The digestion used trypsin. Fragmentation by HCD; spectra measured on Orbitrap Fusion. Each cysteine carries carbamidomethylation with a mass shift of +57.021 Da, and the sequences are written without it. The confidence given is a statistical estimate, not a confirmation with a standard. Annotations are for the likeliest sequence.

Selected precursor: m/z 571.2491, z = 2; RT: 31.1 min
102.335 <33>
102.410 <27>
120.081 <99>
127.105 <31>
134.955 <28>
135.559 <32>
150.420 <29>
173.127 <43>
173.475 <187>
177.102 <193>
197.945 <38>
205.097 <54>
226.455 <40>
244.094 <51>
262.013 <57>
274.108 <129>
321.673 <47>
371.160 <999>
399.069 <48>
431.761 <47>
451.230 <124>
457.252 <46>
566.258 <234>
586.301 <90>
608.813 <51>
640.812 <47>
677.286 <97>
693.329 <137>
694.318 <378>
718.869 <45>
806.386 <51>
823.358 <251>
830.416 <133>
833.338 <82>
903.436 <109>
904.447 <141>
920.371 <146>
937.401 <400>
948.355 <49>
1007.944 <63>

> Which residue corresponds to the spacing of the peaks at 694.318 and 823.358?
gap=129.040; residue=glutamate (E); residue mass=129.043

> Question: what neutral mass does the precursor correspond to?
1140.484 Da, obtained as 2 × (m/z − 1.00728).

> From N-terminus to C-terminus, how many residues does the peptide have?
Peptide length = 9 residues.

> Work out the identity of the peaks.
451.230 = y3, 566.258 = y4, 694.318 = y5, 823.358 = y6, 937.401 = y7, 205.097 = b2, 677.286 = y5-NH3, 920.371 = y7-NH3, 177.102 = a2, 244.094 = internal NE, 120.081 = imm F

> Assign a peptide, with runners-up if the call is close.
- GFNEQDFER (near certain, 99%)

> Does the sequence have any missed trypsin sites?
Missed cleavages: none.

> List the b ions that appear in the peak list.
b2.